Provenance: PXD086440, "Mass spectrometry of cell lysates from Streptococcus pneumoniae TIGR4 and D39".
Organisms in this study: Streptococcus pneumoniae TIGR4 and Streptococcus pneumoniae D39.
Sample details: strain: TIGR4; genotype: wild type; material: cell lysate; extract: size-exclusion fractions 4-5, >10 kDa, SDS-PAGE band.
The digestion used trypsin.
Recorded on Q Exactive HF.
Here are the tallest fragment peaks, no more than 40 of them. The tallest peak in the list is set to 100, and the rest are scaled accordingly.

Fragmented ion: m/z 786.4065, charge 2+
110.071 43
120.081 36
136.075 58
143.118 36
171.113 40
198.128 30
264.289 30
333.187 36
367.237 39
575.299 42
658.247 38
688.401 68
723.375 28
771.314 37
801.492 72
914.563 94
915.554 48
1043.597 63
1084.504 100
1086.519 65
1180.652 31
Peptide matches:
#1 FEDHELIILETGR: 99%
PTMs: none | Formula: C70H110N18O23 | Calculated monoisotopic mass: 1570.7991 Da | Explained intensity: 47% | Measured neutral mass: 1570.798 Da
Peak identities:
m/z 110.071: immonium H
m/z 120.081: immonium F
m/z 333.187: y3
m/z 658.247: b5
m/z 688.401: y6
m/z 801.492: y7
m/z 914.563: y8
m/z 1043.597: y9
m/z 1180.652: y10